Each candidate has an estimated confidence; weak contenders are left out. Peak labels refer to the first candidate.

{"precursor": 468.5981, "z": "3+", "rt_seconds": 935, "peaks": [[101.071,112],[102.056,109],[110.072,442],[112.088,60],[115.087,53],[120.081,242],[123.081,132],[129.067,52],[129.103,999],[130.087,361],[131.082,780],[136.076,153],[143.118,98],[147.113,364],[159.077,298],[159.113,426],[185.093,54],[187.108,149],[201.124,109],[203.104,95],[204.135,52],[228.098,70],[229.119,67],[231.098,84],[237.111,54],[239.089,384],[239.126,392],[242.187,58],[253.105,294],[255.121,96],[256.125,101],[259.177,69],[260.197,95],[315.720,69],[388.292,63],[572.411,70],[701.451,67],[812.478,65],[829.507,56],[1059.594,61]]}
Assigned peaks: y1 (147.113), y2 (260.197), y3 (388.292), y5 (572.411), y6 (701.451), y7 (829.507), y9 (1059.594), b2 (159.077), y1-H2O (129.103), y1-NH3 (130.087), y2-H2O (242.187), y7-NH3 (812.478), b3-H2O (228.098), a2 (131.082), imm(Q) (101.071), imm(E) (102.056)
Sequences that fit:
* SASVTEQEALKLK (99%)
Modified residues: none
Share of listed intensity explained: 49%
Bond coverage: 8 of 12
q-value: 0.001

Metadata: The sample material stems from Nitrospira moscoviensis. Digestion enzyme: trypsin. Data acquired on Q Exactive.